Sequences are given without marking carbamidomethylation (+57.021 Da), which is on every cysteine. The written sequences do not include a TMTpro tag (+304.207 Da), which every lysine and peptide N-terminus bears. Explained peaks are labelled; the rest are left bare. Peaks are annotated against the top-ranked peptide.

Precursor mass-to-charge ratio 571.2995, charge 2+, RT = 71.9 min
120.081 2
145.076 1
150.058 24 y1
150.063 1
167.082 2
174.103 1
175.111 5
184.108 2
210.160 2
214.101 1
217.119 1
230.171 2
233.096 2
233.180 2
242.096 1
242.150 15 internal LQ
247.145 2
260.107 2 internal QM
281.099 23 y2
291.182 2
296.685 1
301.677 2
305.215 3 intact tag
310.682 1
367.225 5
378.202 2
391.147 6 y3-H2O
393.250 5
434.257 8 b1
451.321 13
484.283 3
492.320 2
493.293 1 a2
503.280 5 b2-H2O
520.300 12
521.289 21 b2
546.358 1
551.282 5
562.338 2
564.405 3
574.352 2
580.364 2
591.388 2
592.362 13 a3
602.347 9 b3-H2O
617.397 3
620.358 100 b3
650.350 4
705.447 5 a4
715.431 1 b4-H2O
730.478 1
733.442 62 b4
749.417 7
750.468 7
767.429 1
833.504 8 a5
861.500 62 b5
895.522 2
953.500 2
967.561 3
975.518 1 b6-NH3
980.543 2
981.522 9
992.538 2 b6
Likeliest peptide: ESVLQMM [near certain, 99%]
Modifications: only the fixed ones
Chemical formula: C42[13C]7H85N9[15N]2O15S2
Calculated monoisotopic mass: 1140.5844 Da
Matched intensity: 73%
Backbone bonds with an ion: 6 of 6
Protein match: Lon protease homolog, mitochondrial (Lonp1, Q8CGK3)
Organism: Mus musculus
Neutral mass: 1140.584 Da
Cleavage: one end was not made by the enzyme
Order taken from the database: none

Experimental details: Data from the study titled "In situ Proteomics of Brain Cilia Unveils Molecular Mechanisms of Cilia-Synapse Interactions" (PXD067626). The material is from Mus musculus. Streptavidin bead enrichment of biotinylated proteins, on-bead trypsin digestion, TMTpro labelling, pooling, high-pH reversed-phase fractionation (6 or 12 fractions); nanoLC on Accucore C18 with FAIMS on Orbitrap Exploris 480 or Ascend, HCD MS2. Sample details: extract: streptavidin-enriched biotinylated proteins; fraction: fraction 5. Proteins were proteolysed with trypsin. MS2 fragmentation method: HCD.